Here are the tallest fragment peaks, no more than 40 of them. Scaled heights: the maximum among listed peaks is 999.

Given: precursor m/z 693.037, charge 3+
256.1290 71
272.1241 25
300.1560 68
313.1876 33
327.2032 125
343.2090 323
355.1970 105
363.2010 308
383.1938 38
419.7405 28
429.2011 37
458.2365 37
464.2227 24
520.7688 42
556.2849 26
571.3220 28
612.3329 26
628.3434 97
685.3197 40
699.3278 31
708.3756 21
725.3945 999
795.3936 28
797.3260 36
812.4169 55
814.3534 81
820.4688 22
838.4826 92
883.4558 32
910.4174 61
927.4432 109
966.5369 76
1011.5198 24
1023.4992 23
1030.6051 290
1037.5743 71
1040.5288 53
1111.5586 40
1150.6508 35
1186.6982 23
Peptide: DIAEANAELLAQLPGIDPAR - 0.99
Modifications: none
Elemental formula: C90H149N25O31
Calculated monoisotopic mass: 2076.0851 Da
Bonds covered: 13 of 19
Order not shown by the fragments: D1-A3, A5-A7, P18-R20
Assignments:
256.1290 71 n/a
272.1241 25 AEA internal
300.1560 68 b3
313.1876 33 LAQ internal
327.2032 125 n/a
343.2090 323 y3
355.1970 105 n/a
363.2010 308 y7 2+
383.1938 38 PGID internal
419.7405 28 y8 2+
429.2011 37 b4
458.2365 37 y4
464.2227 24 n/a
520.7688 42 n/a
556.2849 26 n/a
571.3220 28 y5
612.3329 26 n/a
628.3434 97 y6
685.3197 40 b7
699.3278 31 n/a
708.3756 21 y7-NH3
725.3945 999 y7
795.3936 28 n/a
797.3260 36 b8-NH3
812.4169 55 n/a
814.3534 81 b8
820.4688 22 y8-H2O
838.4826 92 y8
883.4558 32 n/a
910.4174 61 b9-NH3
927.4432 109 b9
966.5369 76 y9
1011.5198 24 n/a
1023.4992 23 b10-NH3
1030.6051 290 n/a
1037.5743 71 y10
1040.5288 53 b10
1111.5586 40 b11
1150.6508 35 y11
1186.6982 23 n/a

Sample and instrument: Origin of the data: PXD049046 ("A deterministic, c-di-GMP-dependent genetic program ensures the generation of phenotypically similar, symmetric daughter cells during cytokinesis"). Taxon: Myxococcus xanthus. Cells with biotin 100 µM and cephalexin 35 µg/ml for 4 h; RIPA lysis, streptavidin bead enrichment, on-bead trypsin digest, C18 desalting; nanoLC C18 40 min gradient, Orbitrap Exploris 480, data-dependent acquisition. Conditions of this sample: material: cells; treatment: biotin 100 µM and cephalexin 35 µg/ml; time: 4 h; medium: 1% CTT liquid medium; extract: streptavidin enrichment of biotinylated proteins, on-bead tryptic digest. Cleaved with trypsin. Data were collected with HCD fragmentation on Orbitrap Exploris 480.